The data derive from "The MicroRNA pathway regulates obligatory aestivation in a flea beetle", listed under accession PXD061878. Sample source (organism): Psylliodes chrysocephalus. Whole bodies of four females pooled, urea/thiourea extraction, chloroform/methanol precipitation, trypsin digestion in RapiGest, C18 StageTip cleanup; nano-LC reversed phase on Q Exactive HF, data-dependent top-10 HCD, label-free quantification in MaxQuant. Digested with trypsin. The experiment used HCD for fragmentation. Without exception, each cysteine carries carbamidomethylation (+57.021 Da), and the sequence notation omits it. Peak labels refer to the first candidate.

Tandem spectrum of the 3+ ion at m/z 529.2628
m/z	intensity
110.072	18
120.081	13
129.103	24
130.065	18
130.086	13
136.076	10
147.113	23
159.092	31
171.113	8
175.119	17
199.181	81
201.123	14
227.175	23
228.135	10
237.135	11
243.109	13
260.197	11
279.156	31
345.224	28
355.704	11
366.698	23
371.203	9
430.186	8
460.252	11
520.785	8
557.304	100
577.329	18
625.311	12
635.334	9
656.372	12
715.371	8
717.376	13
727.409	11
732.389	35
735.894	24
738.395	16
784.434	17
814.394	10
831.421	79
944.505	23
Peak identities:
159.092  imm W
175.119  y1
228.135  int GAV
243.109  b2
279.156  y5++
345.224  y3
460.252  y4
557.304  y5
656.372  y6
727.409  y7
784.434  y8
Suggested sequence: NQSTGQWGAVPDVAR (0.99)
Elemental formula: C67H104N22O23 | Monoisotopic mass: 1584.7645 Da | Intensity explained: 33% | From protein: Aconitate hydratase, mitochondrial (PSYICH_LOCUS15597, A0A9P0GMS2) | Location: 640-654 | Taxon: Psylliodes chrysocephalus